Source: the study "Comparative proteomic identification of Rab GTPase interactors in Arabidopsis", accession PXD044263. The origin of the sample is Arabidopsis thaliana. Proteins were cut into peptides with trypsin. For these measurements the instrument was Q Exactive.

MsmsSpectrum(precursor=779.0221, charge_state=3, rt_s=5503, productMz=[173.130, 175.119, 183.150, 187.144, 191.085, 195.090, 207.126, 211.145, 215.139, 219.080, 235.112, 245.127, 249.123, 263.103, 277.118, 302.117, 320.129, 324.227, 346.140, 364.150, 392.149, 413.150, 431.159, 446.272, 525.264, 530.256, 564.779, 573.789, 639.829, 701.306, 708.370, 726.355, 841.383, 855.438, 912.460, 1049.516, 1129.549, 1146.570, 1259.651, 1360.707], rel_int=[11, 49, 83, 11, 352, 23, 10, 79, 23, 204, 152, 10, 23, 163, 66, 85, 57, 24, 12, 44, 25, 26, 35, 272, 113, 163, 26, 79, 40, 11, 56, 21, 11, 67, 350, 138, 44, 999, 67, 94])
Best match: SMFDFESMTLPHGFFDAISR (very strong)
Modifications: none
Elemental formula: C106H151N25O31S2
Mass error: -0.2 ppm
Intensity explained: 88%
Cleavages seen: 10 of 19
Source protein: PRA1 family protein F2 (PRA1F2, Q9C889)
Protein positions: 41-60
Species: Arabidopsis thaliana
Measured neutral mass: 2334.044 Da
Order taken from the database: S1-M2, F3-M8, F15-D16, A17-S19
Matched peaks:
y10	1146.570
a2	191.085
y8	912.460
y4	446.272
b2	219.080
FD internal	263.103
y9	1049.516
y9++	525.264
y12	1360.707
SMT-H2O internal	302.117
LP-CO internal	183.150
y10++	573.789
LP internal	211.145
y7	855.438
y11	1259.651
FE internal	277.118
SMT internal	320.129
y6	708.370
y1	175.119
FES internal	364.150
y10-NH3	1129.549
y10-H2O++	564.779
DFE internal	392.149
TL internal	215.139
HG internal	195.090
FE-CO internal	249.123
FES-H2O internal	346.140
TL-CO internal	187.144
PHGFFD internal	701.306
y2-NH3	245.127